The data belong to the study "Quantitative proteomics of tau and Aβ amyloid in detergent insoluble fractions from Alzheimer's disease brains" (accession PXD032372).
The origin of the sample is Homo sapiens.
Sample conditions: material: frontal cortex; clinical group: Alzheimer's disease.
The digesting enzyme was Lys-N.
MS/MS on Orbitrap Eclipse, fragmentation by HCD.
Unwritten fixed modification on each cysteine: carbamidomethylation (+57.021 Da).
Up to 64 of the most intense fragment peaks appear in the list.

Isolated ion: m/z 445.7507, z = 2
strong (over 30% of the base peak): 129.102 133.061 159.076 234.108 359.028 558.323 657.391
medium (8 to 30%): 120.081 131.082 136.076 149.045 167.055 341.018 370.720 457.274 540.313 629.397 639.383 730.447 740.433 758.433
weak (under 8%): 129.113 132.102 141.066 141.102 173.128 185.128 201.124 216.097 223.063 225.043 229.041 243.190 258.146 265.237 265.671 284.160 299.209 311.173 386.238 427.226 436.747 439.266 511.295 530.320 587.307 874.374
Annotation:
133.061	y2 +GG
234.108	y3 +T
299.209	b3 +KGL
386.238	b4 +S
457.274	b5 +A
558.323	b6 +T
657.391	b7 +V
758.433	b8 +T
216.097	y3-H2O
439.266	b5-H2O
540.313	b6-H2O
639.383	b7-H2O
740.433	b8-H2O
370.720	b8-H2O^2
629.397	a7
730.447	a8
436.747	precursor-H2O^2
131.082	SA-CO internal
141.066	SA-H2O internal
159.076	SA internal
173.128	LS-CO internal
201.124	LS internal
258.146	GLS internal
Matches:
* KGLSATVTGG | 99%
Molecular formula: C37H67N11O14; Precursor mass error: -0.1 ppm; Share of listed intensity explained: 66%; Cleavages seen: 6 of 9; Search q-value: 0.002; Protein match: Myelin proteolipid protein (PLP1, P60201); Organism: Homo sapiens; Precursor neutral mass: 889.487 Da; Peptide ends: one end was not made by the enzyme; Order not shown by the fragments: K1-L3